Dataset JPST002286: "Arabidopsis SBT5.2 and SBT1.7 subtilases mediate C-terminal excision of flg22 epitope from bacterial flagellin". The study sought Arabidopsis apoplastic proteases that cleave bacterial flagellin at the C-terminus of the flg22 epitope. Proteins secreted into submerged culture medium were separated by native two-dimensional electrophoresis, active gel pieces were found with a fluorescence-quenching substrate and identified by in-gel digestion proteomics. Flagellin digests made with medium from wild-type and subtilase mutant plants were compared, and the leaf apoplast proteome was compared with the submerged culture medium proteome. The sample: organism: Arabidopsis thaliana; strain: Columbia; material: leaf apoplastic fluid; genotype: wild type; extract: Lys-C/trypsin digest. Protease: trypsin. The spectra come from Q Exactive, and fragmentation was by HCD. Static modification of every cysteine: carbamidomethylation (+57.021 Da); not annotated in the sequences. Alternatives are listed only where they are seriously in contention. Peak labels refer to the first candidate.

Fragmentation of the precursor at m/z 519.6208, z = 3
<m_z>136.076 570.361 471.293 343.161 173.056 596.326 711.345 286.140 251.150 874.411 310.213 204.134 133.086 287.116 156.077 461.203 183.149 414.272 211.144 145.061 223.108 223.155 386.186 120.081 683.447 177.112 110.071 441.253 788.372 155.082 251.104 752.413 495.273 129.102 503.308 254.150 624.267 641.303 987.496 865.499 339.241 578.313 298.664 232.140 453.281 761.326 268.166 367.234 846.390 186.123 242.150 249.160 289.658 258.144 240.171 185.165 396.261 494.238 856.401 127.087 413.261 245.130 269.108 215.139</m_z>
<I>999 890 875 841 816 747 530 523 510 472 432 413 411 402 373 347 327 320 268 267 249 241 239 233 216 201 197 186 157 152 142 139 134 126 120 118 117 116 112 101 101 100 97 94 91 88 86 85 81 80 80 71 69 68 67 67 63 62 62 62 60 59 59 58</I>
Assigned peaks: immonium Y at 136.076; y6+ at 570.361; y5+ at 471.293; b5+ at 596.326; b6+ at 711.345; b2+ at 251.150; b7+ at 874.411; y2+ at 204.134; internal-PFTD at 461.203; internal-LP-CO at 183.149; y4+ at 414.272; internal-LP at 211.144; a2+ at 223.155; immonium F at 120.081; y7+ at 683.447; immonium H at 110.071; internal-GP at 155.082; b4+ at 495.273; y1-H2O+ at 129.102; internal-VGP at 254.150; internal-PFTDY at 624.267; b8+ at 987.496; b5-H2O+ at 578.313; b5++ at 298.664; internal-GPI at 268.166; internal-LVGP at 367.234; y2-H2O+ at 186.123; b5-H2O++ at 289.658; y4-H2O+ at 396.261; b7-H2O+ at 856.401; internal-GP-CO at 127.087; internal-PF at 245.130
Putative peptide: HLPFTDYLVGPIGK
Estimated confidence: very high
Modified residues: none; Monoisotopic mass: 1555.8399 Da; Error: +0.5 ppm; Explained intensity: 57%; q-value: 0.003; Protein match: Glutathione S-transferase F9 (GSTF9, O80852); Position in protein: 168-181; Measured neutral mass: 1555.841 Da; Peptide ends: one end was not made by the enzyme; Stretches of unproven order: H1-L2, P3-F4, P11-I12, G13-K14